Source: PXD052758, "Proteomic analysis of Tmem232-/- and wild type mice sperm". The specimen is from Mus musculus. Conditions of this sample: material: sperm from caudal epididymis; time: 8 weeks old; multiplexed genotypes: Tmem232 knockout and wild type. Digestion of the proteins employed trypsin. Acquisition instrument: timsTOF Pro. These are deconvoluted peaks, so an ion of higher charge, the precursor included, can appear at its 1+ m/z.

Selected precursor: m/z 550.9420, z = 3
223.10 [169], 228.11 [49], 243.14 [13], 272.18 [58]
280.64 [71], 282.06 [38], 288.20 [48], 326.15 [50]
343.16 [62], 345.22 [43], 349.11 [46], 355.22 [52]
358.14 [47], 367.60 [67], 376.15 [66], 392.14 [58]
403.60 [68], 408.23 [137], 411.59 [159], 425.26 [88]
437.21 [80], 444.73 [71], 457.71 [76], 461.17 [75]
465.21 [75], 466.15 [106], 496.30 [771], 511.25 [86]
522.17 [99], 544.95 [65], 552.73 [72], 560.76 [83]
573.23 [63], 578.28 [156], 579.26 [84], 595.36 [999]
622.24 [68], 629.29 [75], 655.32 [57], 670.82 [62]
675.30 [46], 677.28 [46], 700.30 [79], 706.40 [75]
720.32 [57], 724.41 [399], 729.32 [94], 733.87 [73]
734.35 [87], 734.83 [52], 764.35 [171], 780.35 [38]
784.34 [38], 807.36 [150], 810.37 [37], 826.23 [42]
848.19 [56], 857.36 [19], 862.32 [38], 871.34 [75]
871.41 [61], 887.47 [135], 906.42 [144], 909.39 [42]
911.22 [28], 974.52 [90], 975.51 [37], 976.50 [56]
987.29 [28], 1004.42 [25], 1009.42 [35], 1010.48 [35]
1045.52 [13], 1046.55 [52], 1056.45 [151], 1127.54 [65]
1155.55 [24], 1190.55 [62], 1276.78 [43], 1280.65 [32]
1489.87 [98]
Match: GKGESFASYEVAHLR, 0.99
Elemental formula: C73H111N21O23; Theoretical neutral mass: 1649.8162 Da; Mass error: -7.3 ppm; Intensity explained: 42%; From protein: Coiled-coil domain-containing protein 63 (Ccdc63, Q8CDV6); Residues: 292-306; Organism: Mus musculus; Stretches of unproven order: G1-G3, E4-F6, L14-R15
Ions assigned: b3 243.14 | y2 288.20 | y3-NH3 408.23 | y3 425.26 | y4 496.30 | y5 595.36 | y6-H2O 706.40 | y6 724.41 | b8 764.35 | y7 887.47 | b9-H2O 909.39 | y8 974.52 | y9 1045.52 | b10 1056.45 | b11 1155.55